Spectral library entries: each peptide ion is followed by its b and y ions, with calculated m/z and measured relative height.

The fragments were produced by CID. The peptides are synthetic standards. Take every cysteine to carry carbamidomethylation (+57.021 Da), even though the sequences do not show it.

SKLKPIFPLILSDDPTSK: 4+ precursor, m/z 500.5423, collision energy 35
147.113	1	y1
153.109	1	b4+++
165.113	1	b3++
168.100	1	y3++
185.460	1	b5+++
216.134	2	b2
216.626	2	y4++
223.155	1	b6+++
229.160	1	b4++
234.145	1	y2
272.178	1	b7+++
274.140	1	y5++
304.529	1	b8+++
329.218	1	b3
331.653	1	y6++
334.229	1	b6++
335.193	1	y3
342.223	1	b9+++
375.169	16	y7++
379.918	2	b10+++
407.763	2	b7++
417.613	26	b11+++
431.711	15	y8++
432.245	17	y4
446.623	7	b12+++
456.289	5	b8++
457.313	3	b4
484.966	4	b13+++
488.253	3	y9++
512.831	26	b9++
523.308	2	b14+++
547.272	8	y5
554.366	1	b5
555.659	3	b15+++
557.650	1	y15+++
569.373	100	b10++
589.341	5	b16+++
593.322	1	y11++
595.345	1	y16+++
625.915	30	b11++
638.043	1	y17+++
662.299	12	y6
666.856	1	y12++
667.450	1	b6
669.431	3	b12++
723.398	1	y13++
726.945	1	b13++
749.331	28	y7
771.924	1	y14++
784.458	2	b14++
814.519	1	b7
862.415	4	y8
883.509	1	b16++
892.514	1	y16++
911.571	1	b8
975.499	1	y9
1024.655	1	b9
1137.739	1	b10

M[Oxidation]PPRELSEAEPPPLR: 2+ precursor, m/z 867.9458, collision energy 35
245.095	1	b2
288.203	1	y2
342.148	1	b3
385.256	1	y3
390.224	1	y7++
414.208	1	b7++
454.745	1	y8++
482.309	2	y4
498.249	1	b4
498.261	1	y9++
514.247	1	b9++
578.769	1	b10++
579.361	100	y5
619.325	1	y11++
627.292	3	b5
627.295	3	b11++
675.822	2	b12++
697.375	1	y12++
708.404	1	y6
724.348	2	b13++
740.376	3	b6
745.902	12	y13++
779.441	11	y7
780.890	5	b14++
794.428	5	y14++
827.408	14	b7
908.484	2	y8
956.451	9	b8
995.516	2	y9
1027.488	3	b9
1108.600	3	y10
1156.530	67	b10
1237.642	3	y11
1253.583	1	b11
1350.636	1	b12
1393.743	1	y12
1447.689	1	b13
1490.796	1	y13
1560.773	2	b14
1587.849	1	y14

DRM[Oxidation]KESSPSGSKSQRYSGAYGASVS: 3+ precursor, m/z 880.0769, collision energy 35
272.135	1	b2
274.136	1	b4++
292.150	2	y3
363.187	1	y4
382.174	1	b6++
419.171	1	b3
420.209	3	y5
425.690	1	b7++
474.216	1	b8++
547.266	4	b4
559.267	1	y11++
583.272	3	y6
589.759	2	b11++
653.806	10	b12++
676.308	5	b5
697.322	4	b13++
711.331	2	y8
730.860	3	y14++
761.352	7	b14++
763.340	5	b6
774.376	11	y15++
798.363	4	y9
802.887	8	y16++
839.402	100	b15++
846.403	10	y17++
850.372	8	b7
894.929	2	y18++
920.934	5	b16++
938.445	1	y19++
947.425	1	b8
964.450	5	b17++
981.961	7	y20++
992.961	2	b18++
1028.479	19	b19++
1034.457	2	b9
1046.483	2	y21++
1091.479	1	b10
1110.011	25	b20++
1110.530	25	y22++
1117.527	2	y11
1138.522	7	b21++
1178.511	1	b11
1184.048	1	y23++
1217.556	6	b23++
1245.586	1	y12
1306.606	1	b12
1332.618	4	y13
1393.638	1	b13
1460.713	1	y14
1788.851	1	y18